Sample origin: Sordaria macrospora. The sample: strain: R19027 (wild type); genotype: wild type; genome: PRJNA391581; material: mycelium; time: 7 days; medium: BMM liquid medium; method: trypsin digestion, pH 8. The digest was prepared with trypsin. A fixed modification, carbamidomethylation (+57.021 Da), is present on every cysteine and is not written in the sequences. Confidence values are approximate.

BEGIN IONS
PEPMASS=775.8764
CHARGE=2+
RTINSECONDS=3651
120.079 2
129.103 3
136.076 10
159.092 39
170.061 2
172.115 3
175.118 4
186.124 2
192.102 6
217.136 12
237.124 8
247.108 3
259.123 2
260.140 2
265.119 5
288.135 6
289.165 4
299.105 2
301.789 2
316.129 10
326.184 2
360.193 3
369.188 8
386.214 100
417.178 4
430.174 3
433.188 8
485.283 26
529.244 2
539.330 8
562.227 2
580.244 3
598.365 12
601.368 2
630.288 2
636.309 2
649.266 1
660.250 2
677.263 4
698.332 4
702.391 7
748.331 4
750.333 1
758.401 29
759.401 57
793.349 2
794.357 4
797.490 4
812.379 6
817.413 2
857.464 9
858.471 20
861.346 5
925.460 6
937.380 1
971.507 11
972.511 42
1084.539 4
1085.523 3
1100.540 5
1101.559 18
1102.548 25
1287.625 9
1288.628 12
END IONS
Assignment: YTWENVCIVPGGR (0.99)
Chemical formula: C69H103N19O20S
Theoretical neutral mass: 1549.7347 Da
Precursor mass error: +2.3 ppm
Bond coverage: 10 of 12
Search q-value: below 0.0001
Species: Sordaria macrospora
Order not fixed by the main ion series: Y1-T2
Peak assignments: [(136.076, "Imm-Y"), (159.092, "Imm-W"), (175.118, "y1+"), (237.124, "a2+"), (247.108, "b2-H2O+"), (260.140, "int(TW-CO)"), (265.119, "b2+"), (288.135, "int(TW)"), (289.165, "y3+"), (316.129, "int(WE)"), (369.188, "y4-NH3+"), (386.214, "y4+"), (417.178, "int(TWE)"), (430.174, "int(WEN)"), (433.188, "b3-H2O+"), (485.283, "y5+"), (529.244, "int(WENV)"), (562.227, "b4-H2O+"), (580.244, "b4+"), (598.365, "y6+"), (677.263, "b5-NH3+"), (758.401, "y7+"), (793.349, "b6+"), (857.464, "y8+"), (971.507, "y9+"), (1100.540, "y10+")]
Looks chimeric with: KPYVLPVPFM(+15.99)NVLNGGSHAGGR, charge 3, m/z 776.08; its peaks: b5+ 601.368, y8+ 698.332, b7+ 797.490, y9+ 812.379, y10+ 925.460